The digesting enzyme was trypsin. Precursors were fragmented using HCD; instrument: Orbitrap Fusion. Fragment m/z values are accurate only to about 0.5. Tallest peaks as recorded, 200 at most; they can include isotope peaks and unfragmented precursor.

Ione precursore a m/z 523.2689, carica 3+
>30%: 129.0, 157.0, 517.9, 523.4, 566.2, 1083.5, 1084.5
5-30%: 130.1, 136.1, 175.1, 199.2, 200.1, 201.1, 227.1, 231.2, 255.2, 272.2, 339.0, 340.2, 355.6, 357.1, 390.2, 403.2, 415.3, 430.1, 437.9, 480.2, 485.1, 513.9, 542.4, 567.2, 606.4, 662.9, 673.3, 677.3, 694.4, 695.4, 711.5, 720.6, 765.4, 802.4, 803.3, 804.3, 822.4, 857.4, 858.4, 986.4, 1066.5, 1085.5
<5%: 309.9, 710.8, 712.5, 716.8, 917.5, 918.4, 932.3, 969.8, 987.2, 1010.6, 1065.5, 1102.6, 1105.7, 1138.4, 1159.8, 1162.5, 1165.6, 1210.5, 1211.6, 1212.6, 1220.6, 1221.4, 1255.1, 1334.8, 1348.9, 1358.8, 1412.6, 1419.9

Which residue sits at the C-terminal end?
Arginine [R].

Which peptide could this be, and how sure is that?
KDIKPEYQYMPR (0.99)

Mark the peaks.
y1 (175.1) | y2 (272.2) | y3 (403.2) | y4 (566.2) | y5 (694.4) | y6 (857.4) | y7 (986.4) | y8 (1083.5) | y8(2+) (542.4) | y9 (1211.6) | y9(2+) (606.4) | y10(2+) (662.9) | y11(2+) (720.6) | b3 (357.1) | b7(2+) (437.9) | b9 (1165.6) | y1-H2O (157.0) | y2-NH3 (255.2) | y5-NH3 (677.3) | y8-H2O (1065.5) | b2-NH3 (227.1) | imm Y (136.1) | y4 isotope (567.2) | y5 isotope (695.4) | y6 isotope (858.4) | y7 isotope (987.2) | y8 isotope (1084.5)

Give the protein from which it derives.
Cadherin-11 (Cdh11, P55288), residues 694 to 705.

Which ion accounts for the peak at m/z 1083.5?
Peak at m/z 1083.5, assigned y8: the last 8 residues (PEYQYMPR), charge 1+.

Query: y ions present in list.
y1, y2, y3, y4, y5, y6, y7, y8, y9, y10 and y11.

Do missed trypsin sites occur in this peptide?
Number missed: 1, directly after K1.